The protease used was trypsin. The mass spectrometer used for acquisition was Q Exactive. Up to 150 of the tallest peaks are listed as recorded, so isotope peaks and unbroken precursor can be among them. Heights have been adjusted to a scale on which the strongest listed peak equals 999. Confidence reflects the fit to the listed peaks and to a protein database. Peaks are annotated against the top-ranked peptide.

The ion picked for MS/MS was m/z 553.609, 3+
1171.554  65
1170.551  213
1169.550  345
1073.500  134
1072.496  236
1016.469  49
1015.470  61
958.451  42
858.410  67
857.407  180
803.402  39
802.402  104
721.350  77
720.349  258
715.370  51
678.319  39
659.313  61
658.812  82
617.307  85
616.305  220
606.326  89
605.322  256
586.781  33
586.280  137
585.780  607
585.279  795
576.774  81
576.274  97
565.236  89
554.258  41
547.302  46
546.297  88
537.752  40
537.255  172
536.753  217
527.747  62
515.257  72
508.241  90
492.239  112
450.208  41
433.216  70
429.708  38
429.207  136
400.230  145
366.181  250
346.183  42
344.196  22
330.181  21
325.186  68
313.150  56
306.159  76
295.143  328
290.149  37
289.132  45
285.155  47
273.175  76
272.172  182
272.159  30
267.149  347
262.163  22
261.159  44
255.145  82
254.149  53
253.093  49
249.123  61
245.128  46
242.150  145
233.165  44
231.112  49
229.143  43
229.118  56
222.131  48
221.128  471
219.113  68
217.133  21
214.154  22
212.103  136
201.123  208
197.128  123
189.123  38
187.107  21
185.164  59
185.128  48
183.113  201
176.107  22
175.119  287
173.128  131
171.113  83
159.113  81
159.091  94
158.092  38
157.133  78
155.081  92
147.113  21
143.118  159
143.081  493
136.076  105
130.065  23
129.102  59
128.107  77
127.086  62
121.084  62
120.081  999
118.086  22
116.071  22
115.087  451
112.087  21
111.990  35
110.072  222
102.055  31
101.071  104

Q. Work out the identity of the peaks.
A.
175.119,y1
306.159,y2
492.239,y3
605.322,y4
720.349,y5
857.407,y6
429.207,y6^2
958.451,y7
1015.470,y8
508.241,y8^2
1072.496,y9
536.753,y9^2
1169.550,y10
585.279,y10^2
658.812,y11^2
143.081,b2
242.150,b3
802.402,b9
527.747,b11^2
158.092,y1-NH3
289.132,y2-NH3
576.274,y10-H2O^2
325.186,b4-H2O
115.087,a2
214.154,a3
127.086,internal PG-CO
143.118,internal AV-CO
155.081,internal PG
171.113,internal AV
173.128,internal VT-CO
183.113,internal VT-H2O
201.123,internal VT
212.103,internal PGG
217.133,internal FP-CO
221.128,internal TF-CO
229.118,internal DL
231.112,internal TF-H2O
245.128,internal FP
249.123,internal TF
253.093,internal HD
254.149,internal AVT-H2O
272.159,internal AVT
313.150,internal PGGT
450.208,internal PGGTH
565.236,internal PGGTHD
110.072,H immonium
112.087,R-NH3 immonium
120.081,F immonium
159.091,W immonium
121.084,F immonium 13C
222.131,internal TF-CO 13C
429.708,y6^2 13C
537.255,y9^2 13C
537.752,y9^2 13C2
576.774,y10-H2O^2 13C
585.780,y10^2 13C
586.280,y10^2 13C2
586.781,y10^2 13C3
606.326,y4 13C
659.313,y11^2 13C
721.350,y5 13C
803.402,b9 13C
858.410,y6 13C
1016.469,y8 13C
1073.500,y9 13C
1170.551,y10 13C
1171.554,y10 13C2

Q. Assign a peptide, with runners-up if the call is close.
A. AAVTFPGGTHDLWMR
Estimated confidence: very high, 99%
Other possibilities: none